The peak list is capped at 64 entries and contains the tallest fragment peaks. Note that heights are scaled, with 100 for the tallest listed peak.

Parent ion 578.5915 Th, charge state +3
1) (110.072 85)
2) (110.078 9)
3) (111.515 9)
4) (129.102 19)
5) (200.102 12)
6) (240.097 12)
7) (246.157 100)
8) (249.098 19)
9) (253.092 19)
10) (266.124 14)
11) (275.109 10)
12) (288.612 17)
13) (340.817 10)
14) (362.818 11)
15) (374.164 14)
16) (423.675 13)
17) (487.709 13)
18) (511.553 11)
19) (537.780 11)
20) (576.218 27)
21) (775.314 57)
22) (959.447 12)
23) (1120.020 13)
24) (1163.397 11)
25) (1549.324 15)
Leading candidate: DHDAHAQAQAEQADAR (highly likely, 90%)
Mods: none; Chemical formula: C68H104N26O28; Precursor mass error: +0.8 ppm; Cleavages seen: 6 of 15; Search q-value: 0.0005
Annotated peaks:
- 110.072: imm. H
- 200.102: int AQ
- 246.157: y2
- 253.092: b2
- 288.612: b5++
- 423.675: b8++
- 487.709: b9++
- 576.218: b5
- 775.314: b7

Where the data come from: Organisms in this study: Spodoptera frugiperda and Trichoplusia ni. Sample details: strain: Sf21; material: cells; extract: tryptic peptides, high pH reversed-phase prefractionated; method: MaxQuant Andromeda peak list, HCD FTMS. Protein cleavage by trypsin. Fragments with a clear isotope pattern were recalculated as singly charged ions.